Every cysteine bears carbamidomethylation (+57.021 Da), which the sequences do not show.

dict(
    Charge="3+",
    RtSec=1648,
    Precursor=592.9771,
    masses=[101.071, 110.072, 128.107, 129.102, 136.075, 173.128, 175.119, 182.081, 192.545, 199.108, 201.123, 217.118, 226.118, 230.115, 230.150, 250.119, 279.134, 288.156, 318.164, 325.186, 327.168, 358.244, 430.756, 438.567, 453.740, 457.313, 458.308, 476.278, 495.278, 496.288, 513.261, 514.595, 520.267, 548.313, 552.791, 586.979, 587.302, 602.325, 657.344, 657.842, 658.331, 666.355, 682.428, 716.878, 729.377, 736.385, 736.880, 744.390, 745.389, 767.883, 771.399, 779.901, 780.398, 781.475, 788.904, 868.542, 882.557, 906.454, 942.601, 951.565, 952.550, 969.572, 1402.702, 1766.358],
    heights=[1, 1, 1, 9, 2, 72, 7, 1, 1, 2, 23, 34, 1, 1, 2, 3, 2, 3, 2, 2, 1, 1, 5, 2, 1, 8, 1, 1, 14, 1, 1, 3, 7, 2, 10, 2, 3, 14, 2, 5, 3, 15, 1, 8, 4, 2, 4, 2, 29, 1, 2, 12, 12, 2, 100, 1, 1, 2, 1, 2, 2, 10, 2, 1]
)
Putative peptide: SLSGTQVDEGVRSASKR
Match confidence: 0.99
Mods: none
Protein: Dihydropyrimidinase-related protein 3 (DPYSL3, Q14195)
Protein positions: 539-555
Organism: Homo sapiens
Order not fixed by the main ion series: S1-L2, G10-R12, S13-K16
Peaks accounted for:
101.071  imm Q
173.128  a2
175.119  y1
201.123  b2
230.115  internal TQ
288.156  b3
327.168  b4-H2O
430.756  y8++
495.278  y9++
548.313  y5
552.791  y10++
586.979  precursor-H2O+++
587.302  precursor-NH3+++
602.325  y11++
657.344  y12-H2O++
657.842  y12-NH3++
666.355  y12++
716.878  y13++
736.385  y14-H2O++
736.880  y14-NH3++
745.389  y14++
779.901  y15-H2O++
780.398  y15-NH3++
788.904  y15++

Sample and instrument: The specimen is from Homo sapiens. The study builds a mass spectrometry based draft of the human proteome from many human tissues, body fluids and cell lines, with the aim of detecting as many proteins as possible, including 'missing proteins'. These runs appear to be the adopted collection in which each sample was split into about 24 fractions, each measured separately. Note that fragmentation was by HCD.